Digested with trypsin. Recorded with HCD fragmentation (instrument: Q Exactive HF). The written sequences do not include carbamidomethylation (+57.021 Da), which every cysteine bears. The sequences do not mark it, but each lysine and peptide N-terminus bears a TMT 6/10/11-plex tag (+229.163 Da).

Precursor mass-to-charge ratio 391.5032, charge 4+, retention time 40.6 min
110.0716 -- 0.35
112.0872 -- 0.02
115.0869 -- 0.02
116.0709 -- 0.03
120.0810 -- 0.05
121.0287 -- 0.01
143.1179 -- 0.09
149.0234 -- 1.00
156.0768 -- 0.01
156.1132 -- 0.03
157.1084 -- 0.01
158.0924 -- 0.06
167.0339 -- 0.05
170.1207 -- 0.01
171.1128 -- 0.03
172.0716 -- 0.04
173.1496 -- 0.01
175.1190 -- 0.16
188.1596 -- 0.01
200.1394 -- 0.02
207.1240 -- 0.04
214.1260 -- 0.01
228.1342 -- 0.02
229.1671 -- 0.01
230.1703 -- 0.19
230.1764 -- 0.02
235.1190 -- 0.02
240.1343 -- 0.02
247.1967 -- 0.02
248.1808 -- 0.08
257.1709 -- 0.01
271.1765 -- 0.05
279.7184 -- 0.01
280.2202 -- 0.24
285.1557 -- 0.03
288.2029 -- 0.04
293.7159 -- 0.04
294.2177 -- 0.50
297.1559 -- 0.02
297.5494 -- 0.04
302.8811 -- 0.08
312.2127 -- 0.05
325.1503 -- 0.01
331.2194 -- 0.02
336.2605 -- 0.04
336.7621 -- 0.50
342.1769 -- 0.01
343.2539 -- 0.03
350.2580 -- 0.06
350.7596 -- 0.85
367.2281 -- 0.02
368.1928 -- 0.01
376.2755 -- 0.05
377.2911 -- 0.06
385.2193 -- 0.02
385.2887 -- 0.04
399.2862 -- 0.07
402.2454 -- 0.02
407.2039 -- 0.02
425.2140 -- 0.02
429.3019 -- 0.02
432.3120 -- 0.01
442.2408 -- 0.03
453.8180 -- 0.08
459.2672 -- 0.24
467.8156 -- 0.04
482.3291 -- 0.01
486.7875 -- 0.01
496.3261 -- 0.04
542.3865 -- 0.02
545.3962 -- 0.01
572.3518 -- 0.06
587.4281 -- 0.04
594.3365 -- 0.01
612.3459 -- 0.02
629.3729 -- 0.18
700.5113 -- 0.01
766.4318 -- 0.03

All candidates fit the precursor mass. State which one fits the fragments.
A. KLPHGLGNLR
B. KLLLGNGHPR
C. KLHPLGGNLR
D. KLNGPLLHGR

Choice A, KLPHGLGNLR.

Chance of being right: 0.99
Interpreted peaks: {"imm. H": 110.0716, "imm. R-NH3": 112.0872, "int(GL-CO)": 143.1179, "y1-H2O+": 157.1084, "y1-NH3+": 158.0924, "int(GL)": 171.1128, "int(GN)": 172.0716, "y1+": 175.1190, "int(NL-CO)": 200.1394, "int(PH-CO)": 207.1240, "int(NL)": 228.1342, "cleaved tag": 230.1703, "int(PH)": 235.1190, "y2-NH3+": 271.1765, "int(LGN)": 285.1557, "y2+": 288.2029, "b1++": 294.2177, "b4+++": 312.2127, "b5+++": 331.2194, "int(GLGN)": 342.1769, "b2++": 350.7596, "y3-NH3+": 385.2193, "b3++": 399.2862, "y3+": 402.2454, "y4-NH3+": 442.2408, "y4+": 459.2672, "b4++": 467.8156, "b5++": 496.3261, "y5+": 572.3518, "b1+": 587.4281, "y6-NH3+": 612.3459, "y6+": 629.3729, "b2+": 700.5113, "y7+": 766.4318}